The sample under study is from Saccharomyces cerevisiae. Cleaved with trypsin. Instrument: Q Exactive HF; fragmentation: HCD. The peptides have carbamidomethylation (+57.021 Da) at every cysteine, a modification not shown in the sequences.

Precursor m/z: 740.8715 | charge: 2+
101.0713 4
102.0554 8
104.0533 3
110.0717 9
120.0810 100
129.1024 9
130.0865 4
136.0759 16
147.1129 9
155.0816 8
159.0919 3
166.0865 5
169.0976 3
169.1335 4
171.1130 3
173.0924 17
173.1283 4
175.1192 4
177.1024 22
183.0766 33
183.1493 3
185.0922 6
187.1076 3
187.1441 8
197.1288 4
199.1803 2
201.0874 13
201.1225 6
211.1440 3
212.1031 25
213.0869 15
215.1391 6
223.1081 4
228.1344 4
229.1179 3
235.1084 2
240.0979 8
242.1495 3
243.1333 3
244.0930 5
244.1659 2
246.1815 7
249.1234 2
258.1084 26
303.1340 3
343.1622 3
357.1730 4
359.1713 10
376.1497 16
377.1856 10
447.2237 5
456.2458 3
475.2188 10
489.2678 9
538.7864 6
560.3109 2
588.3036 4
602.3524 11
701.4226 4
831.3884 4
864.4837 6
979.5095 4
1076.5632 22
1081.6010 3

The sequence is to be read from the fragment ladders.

At charge 2+, a precursor m/z of 740.8715 gives a neutral mass of 1479.728 Da.

y ions: C-terminus first, starting mass water plus a proton (19.018):
y1 147.1129: +128.0951 = K
y2 246.1815: +99.0686 = V
y4 489.2678: +243.0863 = a gap that fits D + Q, or E + N, or G + W (order open)
y5 602.3524: +113.0846 = L/I
y6 701.4226: +99.0702 = V
y7 864.4837: +163.0611 = Y
y8 979.5095: +115.0258 = D
y9 1076.5632: +97.0537 = P
Whole peptide (MH+) minus the last y ion: 404.17 = residues not identified by this step

b series, read from the N-terminus, beginning at a proton (1.007):
b2 201.0874: +200.0801 = a gap that fits A + E (order open)
b3 258.1084: +57.0210 = G

Between the cleavages of b 258.1084 and y 1076.5632, by the precursor mass: 147.07 = F

These singly charged ions give only part of the sequence: <200.0801>GFPDYVL<243.0863>VK. Read L as L or I.

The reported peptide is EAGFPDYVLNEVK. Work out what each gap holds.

EA weighs 200.080, for the gap of 200.0801.
NE weighs 243.086, for the gap of 243.0863.
Total: 1479.725 Da calculated, 1479.728 Da from the precursor.

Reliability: near certain, 99%
Annotated peaks: 120.0810 (immonium F); 183.0766 (b2-H2O); 258.1084 (b3); 1076.5632 (y9); 173.0924 (a2); 376.1497 (PDY internal); 136.0759 (immonium Y); 213.0869 (PD internal); 201.0874 (b2); 602.3524 (y5); 475.2188 (PDYV internal); 129.1024 (y1-H2O); 489.2678 (y4); 147.1129 (y1); 240.0979 (b3-H2O); 102.0554 (a1); 246.1815 (y2); 864.4837 (y7); 201.1225 (EV-CO internal); 538.7864 (y9++); 185.0922 (PD-CO internal); 244.0930 (NE internal); 130.0865 (y1-NH3); 979.5095 (y8); 228.1344 (LN internal); 588.3036 (PDYVL internal); 701.4226 (y6); 456.2458 (VLNE internal); 343.1622 (NEV internal); 229.1179 (EV internal)